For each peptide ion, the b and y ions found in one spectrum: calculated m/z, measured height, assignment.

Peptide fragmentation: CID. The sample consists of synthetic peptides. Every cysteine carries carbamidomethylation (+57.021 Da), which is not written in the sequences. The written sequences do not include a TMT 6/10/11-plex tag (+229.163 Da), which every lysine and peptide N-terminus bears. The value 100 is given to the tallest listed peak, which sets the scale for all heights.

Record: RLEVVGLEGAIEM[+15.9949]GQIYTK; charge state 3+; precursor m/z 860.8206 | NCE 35
314.703;4 = b3^2,
376.276;24 = y1,
377.239;6 = y4^2,
386.271;2 = b1,
413.771;4 = b5^2,
442.282;4 = b6^2,
477.323;37 = y2,
498.824;4 = b7^2,
499.355;4 = b2,
543.297;4 = y7^2,
563.345;29 = b8^2,
591.856;12 = b9^2,
607.818;2 = y8^2,
627.374;57 = b10^2,
628.398;10 = b3,
640.387;100 = y3,
664.360;2 = y9^2,
683.916;49 = b11^2,
699.879;4 = y10^2,
727.466;8 = b4,
728.389;8 = y11^2,
748.438;73 = b12^2,
753.471;45 = y4,
792.911;4 = y12^2,
821.955;47 = b13^2,
826.535;22 = b5,
849.453;8 = y13^2,
850.466;8 = b14^2,
877.963;2 = y14^2,
881.529;10 = y5,
883.556;14 = b6,
914.495;82 = b15^2,
927.498;2 = y15^2,
938.551;51 = y6,
971.037;75 = b16^2,
977.032;2 = y16^2,
996.640;12 = b7,
1052.569;29 = b17^2,
1085.586;16 = y7,
1098.095;4 = y18^2,
1103.093;4 = b18^2,
1125.683;12 = b8,
1182.704;8 = b9,
1214.629;22 = y8,
1253.741;12 = b10,
1327.713;4 = y9,
1366.826;10 = b11,
1455.771;4 = y11,
1495.868;8 = b12

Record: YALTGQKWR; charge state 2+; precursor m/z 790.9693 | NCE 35
361.198;6 = y2,
393.234;61 = b1,
452.272;3 = y5^2,
464.271;68 = b2,
502.796;2 = y6^2,
559.338;3 = y7^2,
577.355;68 = b3,
594.856;16 = y8^2,
610.874;29 = b7^2,
678.402;44 = b4,
703.913;69 = b8^2,
718.456;27 = y3,
735.424;13 = b5,
846.515;10 = y4,
863.482;18 = b6,
903.536;50 = y5,
1004.584;81 = y6,
1117.668;68 = y7,
1188.705;100 = y8,
1220.740;8 = b7,
1406.820;65 = b8

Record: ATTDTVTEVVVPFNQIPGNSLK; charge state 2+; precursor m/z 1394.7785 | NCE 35
489.360;1 = y2,
503.303;1 = b3,
576.392;3 = y3,
618.330;18 = b4,
690.435;2 = y4,
719.377;8 = b5,
747.456;2 = y5,
818.446;16 = b6,
844.509;83 = y6,
919.493;7 = b7,
957.593;8 = y7,
1048.536;30 = b8,
1085.652;3 = y8,
1147.604;43 = b9,
1199.695;6 = y9,
1246.673;70 = b10,
1345.741;94 = b11,
1346.763;88 = y10,
1442.794;4 = b12,
1443.816;100 = y11,
1542.884;19 = y12,
1589.862;1 = b13,
1641.953;11 = y13,
1741.021;4 = y14,
1831.964;2 = b15,
1870.064;1 = y15,
1945.048;8 = b16,
1971.111;2 = y16

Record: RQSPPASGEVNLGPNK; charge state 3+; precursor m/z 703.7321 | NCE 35
294.189;8 = y3^2,
322.700;4 = y4^2,
376.276;9 = y1,
379.242;4 = y5^2,
386.271;1 = b1,
398.237;1 = b5^2,
433.756;3 = b6^2,
477.272;4 = b7^2,
485.798;1 = y7^2,
490.319;7 = y2,
505.783;3 = b8^2,
570.304;48 = b9^2,
587.371;55 = y3,
601.362;7 = b3,
619.838;36 = b10^2,
622.346;1 = y10^2,
644.393;100 = y4,
676.860;75 = b11^2,
698.415;1 = b4,
733.402;57 = b12^2,
754.917;11 = y13^2,
757.477;16 = y5,
761.912;87 = b13^2,
810.439;1 = b14^2,
866.505;3 = b6,
867.460;6 = b15^2,
871.520;17 = y6,
953.537;2 = b7,
970.588;6 = y7,
1139.601;7 = b9,
1156.652;1 = y9,
1238.669;5 = b10,
1352.712;4 = b11,
1465.796;3 = b12,
1522.818;2 = b13

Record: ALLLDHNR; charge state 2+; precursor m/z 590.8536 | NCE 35
175.119;4 = y1,
289.162;1 = y2,
301.207;6 = b1,
414.291;8 = b2,
426.221;87 = y3,
446.776;3 = b6^2,
503.798;5 = b7^2,
527.375;9 = b3,
541.248;4 = y4,
640.460;6 = b4,
654.332;4 = y5,
755.486;100 = b5,
767.416;5 = y6,
880.500;5 = y7,
892.545;3 = b6,
1006.588;5 = b7

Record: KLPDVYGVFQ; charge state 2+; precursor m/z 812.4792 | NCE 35
294.145;6 = y2,
506.334;5 = b5^2,
587.428;14 = b1,
613.298;2 = y5,
616.376;48 = b7^2,
665.910;100 = b8^2,
700.512;8 = b2,
712.366;3 = y6,
739.445;44 = b9^2,
797.565;1 = b3,
912.592;10 = b4,
924.446;4 = y8,
1011.660;7 = b5,
1037.530;2 = y9,
1174.724;6 = b6,
1231.745;4 = b7,
1330.813;13 = b8,
1477.882;2 = b9

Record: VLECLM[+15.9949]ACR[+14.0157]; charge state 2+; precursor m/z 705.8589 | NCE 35
284.123;1 = y4^2,
329.239;86 = b1,
349.165;9 = y2,
420.202;14 = y3,
420.680;3 = y6^2,
442.323;48 = b2,
541.743;8 = y8^2,
567.238;14 = y4,
571.365;100 = b3,
680.322;16 = y5,
731.396;26 = b4,
840.352;64 = y6,
844.480;62 = b5,
969.395;54 = y7,
991.515;34 = b6,
1062.552;36 = b7,
1082.479;99 = y8,
1222.583;38 = b8

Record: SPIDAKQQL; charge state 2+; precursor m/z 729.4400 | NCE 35
317.202;23 = b1,
527.339;6 = b3,
535.834;9 = b6^2,
571.343;7 = y8^2,
599.863;15 = b7^2,
642.366;95 = b4,
663.893;60 = b8^2,
713.403;7 = b5,
745.477;6 = y4,
816.514;100 = y5,
931.541;11 = y6,
1044.625;2 = y7,
1070.661;3 = b6,
1141.678;47 = y8